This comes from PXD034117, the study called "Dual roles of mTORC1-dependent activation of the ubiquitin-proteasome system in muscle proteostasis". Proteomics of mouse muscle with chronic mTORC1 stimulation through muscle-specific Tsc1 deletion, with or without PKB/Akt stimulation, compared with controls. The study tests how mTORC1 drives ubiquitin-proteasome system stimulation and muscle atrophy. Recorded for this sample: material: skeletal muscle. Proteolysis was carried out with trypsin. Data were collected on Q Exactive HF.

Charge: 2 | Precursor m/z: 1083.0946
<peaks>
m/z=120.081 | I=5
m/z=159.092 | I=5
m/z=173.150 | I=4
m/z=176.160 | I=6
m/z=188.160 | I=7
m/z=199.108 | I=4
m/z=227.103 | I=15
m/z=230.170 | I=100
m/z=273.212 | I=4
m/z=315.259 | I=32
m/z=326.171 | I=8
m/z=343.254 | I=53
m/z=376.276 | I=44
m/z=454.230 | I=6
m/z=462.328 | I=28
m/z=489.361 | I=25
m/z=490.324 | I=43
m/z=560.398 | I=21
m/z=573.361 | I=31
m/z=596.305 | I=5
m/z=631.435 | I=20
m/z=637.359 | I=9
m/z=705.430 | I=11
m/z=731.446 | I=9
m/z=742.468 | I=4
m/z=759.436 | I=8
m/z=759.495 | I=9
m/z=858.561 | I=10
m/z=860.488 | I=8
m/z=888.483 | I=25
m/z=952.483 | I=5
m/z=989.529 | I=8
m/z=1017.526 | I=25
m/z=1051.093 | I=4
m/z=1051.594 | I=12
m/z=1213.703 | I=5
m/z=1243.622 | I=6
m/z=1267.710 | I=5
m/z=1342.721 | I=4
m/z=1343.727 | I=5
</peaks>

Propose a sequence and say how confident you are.
(tmt)-LFM(ox)WEEPEVQAALK(tmt)
Confidence in the match: 99%
Runners-up: n/a

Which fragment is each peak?
y1: 376.28
y2: 489.36
y3: 560.40
y4: 631.44
y5: 759.50
y6: 858.56
y9: 1213.70
b1: 343.25
b2: 490.32
b3: 637.36
b5: 952.48
y5-NH3: 742.47
b3-CH4SO: 573.36
b4-CH4SO: 759.44
b5-CH4SO: 888.48
b6-CH4SO: 1017.53
b8-CH4SO: 1243.62
a1: 315.26
a2: 462.33
parent-CH4SO++: 1051.09
int. EP-CO: 199.11
int. EP: 227.10
int. PEV: 326.17
int. PEVQ: 454.23
int. PEVQAA: 596.31
imm. F: 120.08
imm. W: 159.09
cleaved tag: 230.17

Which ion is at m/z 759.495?
Assignment for m/z 759.495: y5, i.e. the last 5 residues (QAALK), charge 1+.

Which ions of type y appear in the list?
y1, y2, y3, y4, y5, y6 and y9.

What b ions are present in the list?
b1, b2, b3 and b5.

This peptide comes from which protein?
C->U-editing enzyme APOBEC-2 (Apobec2, Q9WV35), residues 154 to 167.